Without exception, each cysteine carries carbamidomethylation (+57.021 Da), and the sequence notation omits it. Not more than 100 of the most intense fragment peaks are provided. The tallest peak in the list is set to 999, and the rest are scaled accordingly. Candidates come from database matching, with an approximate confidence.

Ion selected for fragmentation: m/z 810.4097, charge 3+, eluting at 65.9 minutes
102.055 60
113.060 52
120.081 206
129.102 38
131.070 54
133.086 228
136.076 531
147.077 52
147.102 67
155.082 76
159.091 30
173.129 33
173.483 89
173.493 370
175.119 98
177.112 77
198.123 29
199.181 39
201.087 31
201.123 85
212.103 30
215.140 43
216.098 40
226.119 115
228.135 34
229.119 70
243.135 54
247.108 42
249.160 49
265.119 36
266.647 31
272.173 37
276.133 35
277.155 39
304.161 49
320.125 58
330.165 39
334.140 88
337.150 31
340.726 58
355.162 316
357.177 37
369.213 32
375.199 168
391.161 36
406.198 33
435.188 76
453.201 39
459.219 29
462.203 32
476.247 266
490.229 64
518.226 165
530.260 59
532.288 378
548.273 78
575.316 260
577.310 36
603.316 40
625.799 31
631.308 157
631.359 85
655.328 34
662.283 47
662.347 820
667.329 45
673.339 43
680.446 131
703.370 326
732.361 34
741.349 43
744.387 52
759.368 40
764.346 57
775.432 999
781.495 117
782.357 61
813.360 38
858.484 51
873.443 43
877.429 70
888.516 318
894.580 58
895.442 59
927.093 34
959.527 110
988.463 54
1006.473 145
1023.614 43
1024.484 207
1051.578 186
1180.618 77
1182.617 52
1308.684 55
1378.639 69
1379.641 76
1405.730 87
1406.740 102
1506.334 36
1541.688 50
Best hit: TSYTLTDLEPGAEYIISVTAER
Confidence in the match: confident
Chemical formula: C107H169N25O39 | Calculated monoisotopic mass: 2428.2010 Da | Precursor error: +2.6 ppm | Intensity explained: 66% | Source protein: Tenascin-R (TNR, Q92752) | Species: Homo sapiens | Order not fixed by the main ion series: T1-T4, L5-T6, G11-A12
Peak annotations:
- 102.055: E immonium
- 136.076: Y immonium
- 155.082: int(PG)
- 173.129: int(IS-CO)
- 175.119: y1
- 201.087: int(AE)
- 201.123: int(IS)
- 215.140: int(TL)
- 226.119: int(PGA)
- 229.119: int(DL)
- 243.135: int(LE)
- 247.108: int(YT-H2O)
- 249.160: int(YI-CO)
- 265.119: int(YT)
- 277.155: int(YI)
- 304.161: y2
- 330.165: int(LTD)
- 334.140: b3-H2O
- 355.162: int(EPGA)
- 375.199: y3
- 406.198: int(EYI)
- 435.188: b4-H2O
- 453.201: b4
- 459.219: y4-NH3
- 476.247: y4
- 518.226: int(PGAEY)
- 548.273: b5-H2O
- 575.316: y5
- 631.308: int(PGAEYI)
- 662.347: y6
- 667.329: b6
- 703.370: y13^2
- 764.346: b7-H2O
- 775.432: y7
- 782.357: b7
- 873.443: y16-NH3^2
- 877.429: b8-H2O
- 888.516: y8
- 895.442: b8
- 1006.473: b9-H2O
- 1024.484: b9
- 1051.578: y9
- 1180.618: y10
- 1308.684: y12
- 1378.639: b13
- 1379.641: b13+i
- 1405.730: y13
- 1406.740: y13+i

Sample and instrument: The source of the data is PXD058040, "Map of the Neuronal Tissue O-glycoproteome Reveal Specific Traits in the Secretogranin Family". Species sampled: Homo sapiens. Experimental condition: strain: SH-SY5Y; material: conditioned culture medium (secretome); genotype: wild type; medium: serum-free RPMI. The proteins had been digested by trypsin. Recorded with HCD fragmentation (instrument: Orbitrap Fusion).